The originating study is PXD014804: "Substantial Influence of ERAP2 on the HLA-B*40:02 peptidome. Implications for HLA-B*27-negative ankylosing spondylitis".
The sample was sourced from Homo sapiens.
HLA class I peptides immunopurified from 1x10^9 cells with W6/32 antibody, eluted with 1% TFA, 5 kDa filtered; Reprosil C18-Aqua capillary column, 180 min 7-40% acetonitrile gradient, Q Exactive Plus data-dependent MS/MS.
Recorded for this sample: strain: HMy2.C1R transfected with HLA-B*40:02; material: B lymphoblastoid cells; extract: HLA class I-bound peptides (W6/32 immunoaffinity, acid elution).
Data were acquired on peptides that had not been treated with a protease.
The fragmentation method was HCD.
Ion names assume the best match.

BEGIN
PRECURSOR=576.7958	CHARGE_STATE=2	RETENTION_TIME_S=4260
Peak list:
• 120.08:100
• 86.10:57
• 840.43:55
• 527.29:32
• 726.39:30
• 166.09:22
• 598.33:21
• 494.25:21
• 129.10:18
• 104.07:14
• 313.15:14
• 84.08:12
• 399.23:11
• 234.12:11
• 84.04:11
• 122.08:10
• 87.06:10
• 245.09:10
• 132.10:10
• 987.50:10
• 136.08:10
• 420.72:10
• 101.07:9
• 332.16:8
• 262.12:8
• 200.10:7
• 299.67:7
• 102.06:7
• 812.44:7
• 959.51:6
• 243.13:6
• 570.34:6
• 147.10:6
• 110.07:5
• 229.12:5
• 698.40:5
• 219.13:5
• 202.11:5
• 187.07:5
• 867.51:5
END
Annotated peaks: 166.09 is y1 | 313.15 is y2 | 399.23 is b3 | 527.29 is b4 | 598.33 is b5 | 299.67 is b5(2+) | 726.39 is b6 | 840.43 is b7 | 420.72 is b7(2+) | 987.50 is b8 | 494.25 is b8(2+) | 570.34 is a5 | 698.40 is a6 | 812.44 is a7 | 959.51 is a8 | 200.10 is int(QA) | 234.12 is int(NF-CO) | 243.13 is int(EI) | 262.12 is int(NF) | 84.04 is immonium E-H2O | 86.10 is immonium L/I | 87.06 is immonium N | 101.07 is immonium Q | 102.06 is immonium E | 120.08 is immonium F
First choice: REIQAQNFF
Assignment confidence: 99%
Other contenders: none in contention
Mods: none; Formula: C52H77N15O15; Share of listed intensity explained: 79%; Cleavages seen: 6 of 8; Species: Homo sapiens; Neutral mass: 1151.577 Da; Order not shown by the fragments: R1-I3